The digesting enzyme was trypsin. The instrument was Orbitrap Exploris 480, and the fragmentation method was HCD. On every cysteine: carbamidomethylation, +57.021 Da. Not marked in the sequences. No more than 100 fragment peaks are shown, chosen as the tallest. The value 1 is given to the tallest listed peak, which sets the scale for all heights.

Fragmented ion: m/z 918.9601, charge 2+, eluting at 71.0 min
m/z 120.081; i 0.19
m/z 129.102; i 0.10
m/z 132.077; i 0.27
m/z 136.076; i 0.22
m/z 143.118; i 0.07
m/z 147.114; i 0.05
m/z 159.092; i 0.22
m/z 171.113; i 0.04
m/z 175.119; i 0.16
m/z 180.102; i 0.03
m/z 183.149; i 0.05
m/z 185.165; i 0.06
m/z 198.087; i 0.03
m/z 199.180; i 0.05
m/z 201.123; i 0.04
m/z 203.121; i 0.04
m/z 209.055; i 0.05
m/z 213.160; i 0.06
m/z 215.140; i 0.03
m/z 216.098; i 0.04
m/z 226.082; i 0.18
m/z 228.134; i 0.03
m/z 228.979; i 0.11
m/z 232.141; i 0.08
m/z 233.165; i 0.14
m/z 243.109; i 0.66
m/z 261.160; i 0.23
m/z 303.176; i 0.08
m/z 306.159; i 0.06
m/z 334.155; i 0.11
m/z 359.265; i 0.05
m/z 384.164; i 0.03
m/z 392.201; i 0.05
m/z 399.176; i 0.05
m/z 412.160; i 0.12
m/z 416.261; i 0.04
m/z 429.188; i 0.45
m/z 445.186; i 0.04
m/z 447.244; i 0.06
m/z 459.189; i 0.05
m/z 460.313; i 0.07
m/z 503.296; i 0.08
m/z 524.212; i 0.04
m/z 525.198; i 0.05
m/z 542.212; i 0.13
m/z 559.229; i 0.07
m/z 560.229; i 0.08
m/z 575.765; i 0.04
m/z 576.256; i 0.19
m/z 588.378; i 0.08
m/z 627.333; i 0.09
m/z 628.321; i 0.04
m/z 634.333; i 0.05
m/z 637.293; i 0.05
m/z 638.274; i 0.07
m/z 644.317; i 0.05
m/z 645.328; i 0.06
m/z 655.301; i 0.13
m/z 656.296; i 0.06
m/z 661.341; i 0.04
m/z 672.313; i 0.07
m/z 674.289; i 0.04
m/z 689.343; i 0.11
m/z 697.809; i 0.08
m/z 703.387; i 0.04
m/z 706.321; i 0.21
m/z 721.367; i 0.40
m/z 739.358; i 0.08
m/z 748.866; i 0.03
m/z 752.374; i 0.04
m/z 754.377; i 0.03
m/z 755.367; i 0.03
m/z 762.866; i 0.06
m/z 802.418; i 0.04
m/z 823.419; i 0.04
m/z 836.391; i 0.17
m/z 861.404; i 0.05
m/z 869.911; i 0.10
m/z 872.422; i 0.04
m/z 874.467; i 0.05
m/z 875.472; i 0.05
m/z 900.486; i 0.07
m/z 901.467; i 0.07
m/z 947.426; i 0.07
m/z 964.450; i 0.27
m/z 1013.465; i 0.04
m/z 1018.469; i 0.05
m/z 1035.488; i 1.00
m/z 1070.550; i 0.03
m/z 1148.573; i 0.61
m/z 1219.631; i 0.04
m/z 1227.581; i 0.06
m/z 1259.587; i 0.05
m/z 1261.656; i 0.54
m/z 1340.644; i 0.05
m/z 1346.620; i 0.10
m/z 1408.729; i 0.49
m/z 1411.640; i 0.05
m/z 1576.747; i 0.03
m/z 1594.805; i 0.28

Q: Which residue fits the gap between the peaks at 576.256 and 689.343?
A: The observed gap, 113.087, agrees with the residue mass of leucine or isoleucine (L/I), 113.084.

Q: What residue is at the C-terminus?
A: Arginine, i.e. R.

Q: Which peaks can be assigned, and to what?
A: 175.119 y1+, 232.141 y2+, 303.176 y3+, 416.261 y4+, 503.296 y5+, 634.333 y6+, 721.367 y7+, 836.391 y8+, 964.450 y9+, 1035.488 y10+, 1148.573 y11+, 1261.656 y12+, 1408.729 y13+, 1594.805 y14+, 243.109 b2+, 429.188 b3+, 576.256 b4+, 689.343 b5+, 802.418 b6+, 947.426 y9-NH3+, 1018.469 y10-NH3+, 226.082 b2-NH3+, 412.160 b3-NH3+, 559.229 b4-NH3+, 672.313 b5-NH3+, 661.341 a5+, 201.123 SL internal, 233.165 FL-CO internal, 261.160 FL internal, 306.159 WF-CO internal, 334.155 WF internal, 120.081 Imm-F, 159.092 Imm-W

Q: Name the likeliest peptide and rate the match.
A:
1. NQWFLIAQDSMSLAGR (confidence 99%)